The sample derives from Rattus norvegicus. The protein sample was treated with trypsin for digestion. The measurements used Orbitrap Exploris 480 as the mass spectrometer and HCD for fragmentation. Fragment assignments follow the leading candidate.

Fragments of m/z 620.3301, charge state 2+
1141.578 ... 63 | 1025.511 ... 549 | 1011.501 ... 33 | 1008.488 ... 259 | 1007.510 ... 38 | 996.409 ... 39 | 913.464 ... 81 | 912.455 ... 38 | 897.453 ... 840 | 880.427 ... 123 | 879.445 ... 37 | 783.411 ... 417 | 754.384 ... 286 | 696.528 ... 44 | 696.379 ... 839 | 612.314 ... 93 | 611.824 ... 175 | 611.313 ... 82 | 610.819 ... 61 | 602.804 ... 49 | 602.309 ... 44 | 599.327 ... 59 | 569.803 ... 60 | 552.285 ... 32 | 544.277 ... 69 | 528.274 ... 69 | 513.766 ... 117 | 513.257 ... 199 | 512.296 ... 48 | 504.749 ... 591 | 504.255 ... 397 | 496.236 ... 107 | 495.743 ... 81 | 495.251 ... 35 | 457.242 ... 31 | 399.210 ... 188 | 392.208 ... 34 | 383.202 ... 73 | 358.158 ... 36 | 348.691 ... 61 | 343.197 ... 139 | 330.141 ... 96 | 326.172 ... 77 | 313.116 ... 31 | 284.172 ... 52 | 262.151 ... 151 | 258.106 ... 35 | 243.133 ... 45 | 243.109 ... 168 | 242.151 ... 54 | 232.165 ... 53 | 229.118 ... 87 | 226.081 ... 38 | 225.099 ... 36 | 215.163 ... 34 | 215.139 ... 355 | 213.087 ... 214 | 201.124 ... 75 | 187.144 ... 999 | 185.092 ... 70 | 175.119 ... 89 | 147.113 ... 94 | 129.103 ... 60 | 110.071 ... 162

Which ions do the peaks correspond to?
110.071 imm H; 175.119 y1; 185.092 SP internal; 187.144 a2; 201.124 SL internal; 215.139 b2; 225.099 HS internal; 242.151 LQ internal; 243.109 QN internal; 262.151 y2; 326.172 b3-NH3; 330.141 QNS internal; 343.197 b3; 348.691 y6^2; 383.202 y7-H2O^2; 392.208 y7^2; 399.210 y3; 457.242 b4; 504.255 y9-H2O^2; 504.749 y9-NH3^2; 512.296 y4; 513.257 y9^2; 544.277 b5; 569.803 y10^2; 599.327 y5; 696.379 y6; 783.411 y7; 879.445 y8-H2O; 880.427 y8-NH3; 897.453 y8; 1007.510 y9-H2O; 1008.488 y9-NH3; 1025.511 y9

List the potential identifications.
TLQNSPSLHSR (secure)

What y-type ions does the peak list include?
y1, y2, y3, y4, y5, y6, y7, y8, y9 and y10.